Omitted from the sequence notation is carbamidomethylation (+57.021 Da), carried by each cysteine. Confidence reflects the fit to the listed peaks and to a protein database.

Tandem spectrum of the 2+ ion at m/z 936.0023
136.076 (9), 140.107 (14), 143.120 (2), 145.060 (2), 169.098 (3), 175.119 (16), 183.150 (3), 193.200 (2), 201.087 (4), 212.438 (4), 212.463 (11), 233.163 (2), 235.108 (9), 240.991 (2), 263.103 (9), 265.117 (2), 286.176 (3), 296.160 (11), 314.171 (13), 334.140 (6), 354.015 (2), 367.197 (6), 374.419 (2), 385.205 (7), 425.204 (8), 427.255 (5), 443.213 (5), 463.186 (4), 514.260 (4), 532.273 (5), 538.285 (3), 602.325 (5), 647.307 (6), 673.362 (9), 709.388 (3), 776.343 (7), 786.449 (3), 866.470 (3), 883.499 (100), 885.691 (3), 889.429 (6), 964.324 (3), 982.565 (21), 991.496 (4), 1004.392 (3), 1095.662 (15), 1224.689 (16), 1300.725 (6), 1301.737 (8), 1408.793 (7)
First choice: DFAEK[Propionyl]ELVPIAAQLDR
Estimated confidence: 0.90
Other contenders: none
Modified residues: propionylation on K5 | Formula: C84H135N21O27 | Theoretical neutral mass: 1869.9836 Da | Precursor error: +3.4 ppm | Share of listed intensity explained: 77% | Bonds covered: 11 of 15 | Protein: Short-chain specific acyl-CoA dehydrogenase, mitochondrial (Acads, Q07417) | Location: 47-62 | Organism: Mus musculus | Precursor neutral mass: 1869.990 Da
Explained peaks:
ion	m/z
y1 +R	175.119
y5	602.325
y6 +A	673.362
y7 +I	786.449
y8 +P	883.499
y9 +V	982.565
y10 +L	1095.662
y11 +E	1224.689
y12 +K[Propionyl]	1408.793
b2 +DF	263.103
b3 +A	334.140
b4 +E	463.186
b5 +K[Propionyl]	647.307
b6 +E	776.343
b7 +L	889.429
y4-NH3	514.260
y8-NH3	866.470
a2	235.108
int AE	201.087
int EK[Propionyl]-CO	286.176
int EK[Propionyl]-H2O	296.160
int EK[Propionyl]	314.171
int AEK[Propionyl]-H2O	367.197
int AEK[Propionyl]	385.205
int EK[Propionyl]E-H2O	425.204
int K[Propionyl]EL	427.255
int EK[Propionyl]E	443.213
int FAEK[Propionyl]	532.273

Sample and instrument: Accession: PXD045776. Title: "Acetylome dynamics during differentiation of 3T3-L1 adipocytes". This one is from Mus musculus. Sample details: strain: 3T3-L1; material: differentiating adipocyte cells; extract: acetyl-lysine peptide immunoaffinity enrichment. The protease used was trypsin. Data were collected on Q Exactive HF.